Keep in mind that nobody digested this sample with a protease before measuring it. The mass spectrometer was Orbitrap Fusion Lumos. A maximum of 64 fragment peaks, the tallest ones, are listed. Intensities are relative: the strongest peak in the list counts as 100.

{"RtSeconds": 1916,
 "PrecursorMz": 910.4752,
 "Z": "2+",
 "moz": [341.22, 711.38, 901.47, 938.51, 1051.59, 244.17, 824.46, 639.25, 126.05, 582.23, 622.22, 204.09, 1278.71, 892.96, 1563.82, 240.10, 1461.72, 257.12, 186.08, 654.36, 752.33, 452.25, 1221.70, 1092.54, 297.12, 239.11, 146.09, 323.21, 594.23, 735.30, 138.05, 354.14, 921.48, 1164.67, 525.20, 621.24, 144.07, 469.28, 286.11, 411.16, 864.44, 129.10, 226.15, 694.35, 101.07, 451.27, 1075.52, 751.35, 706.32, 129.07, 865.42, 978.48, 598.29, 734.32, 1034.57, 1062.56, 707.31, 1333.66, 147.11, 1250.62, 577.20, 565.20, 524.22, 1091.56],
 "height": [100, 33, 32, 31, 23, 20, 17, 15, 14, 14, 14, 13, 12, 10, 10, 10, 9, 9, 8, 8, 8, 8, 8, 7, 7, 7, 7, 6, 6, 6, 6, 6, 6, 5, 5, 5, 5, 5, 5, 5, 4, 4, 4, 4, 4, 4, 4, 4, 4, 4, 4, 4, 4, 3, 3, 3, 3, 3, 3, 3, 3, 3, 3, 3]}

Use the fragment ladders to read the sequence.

Precursor m/z 910.4752 at 2+ works out to 1818.936 Da neutral mass.

y series | from C-terminus | start H2O + H+ (19.018):
y1 147.11: +128.09 = K
y2 244.17: +97.06 = P
y3 341.22: +97.05 = P
y4 469.28: +128.06 = Q
y6 654.36: +185.08 = maybe A + N, or G + Q; order not shown
y7 711.38: +57.02 = G
y8 824.46: +113.08 = L/I
y9 938.51: +114.05 = N
y10 1051.59: +113.08 = L/I
y11 1164.67: +113.08 = L/I
y12 1221.70: +57.03 = G
y13 1278.71: +57.01 = G
y 1563.82: +285.11 = a gap, not read here
Subtracting the last y ion from MH+: 256.12 = perhaps Q + Q

Together the steps give {256.12}{285.11}GGLLNLG{185.08}QPPK, with each open stretch written as its mass. Any L could be I.

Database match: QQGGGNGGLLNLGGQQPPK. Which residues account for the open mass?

QQ accounts for the 256.12 gap (calc. 256.117).
GGGN accounts for the 285.11 gap (calc. 285.107).
GQ accounts for the 185.08 gap (calc. 185.080).
Total: 1818.934 Da calculated, 1818.936 Da from the precursor.

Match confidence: 0.99
Interpreted peaks: 147.11 [y1 +K], 244.17 [y2 +P], 341.22 [y3 +P], 469.28 [y4 +Q], 654.36 [y6 +GQ], 711.38 [y7 +G], 824.46 [y8 +L], 938.51 [y9 +N], 1051.59 [y10 +L], 1164.67 [y11 +L], 1221.70 [y12 +G], 1278.71 [y13 +G], 1563.82 [y17], 257.12 [b2 +QQ], 129.10 [y1-H2O], 226.15 [y2-H2O], 323.21 [y3-H2O], 451.27 [y4-H2O], 452.25 [y4-NH3], 694.35 [y7-NH3], 921.48 [y9-NH3], 1034.57 [y10-NH3], 239.11 [b2-H2O], 240.10 [b2-NH3], 297.12 [b3-NH3], 354.14 [b4-NH3], 524.22 [b6-H2O], 525.20 [b6-NH3], 582.23 [b7-NH3], 639.25 [b8-NH3], 751.35 [b9-H2O], 752.33 [b9-NH3], 864.44 [b10-H2O], 865.42 [b10-NH3], 978.48 [b11-H2O], 1091.56 [b12-H2O], 1092.54 [b12-NH3], 1333.66 [b15-H2O], 1461.72 [b16-H2O], 101.07 [a1], 901.47 [parent-H2O++], 286.11 [GGGN internal]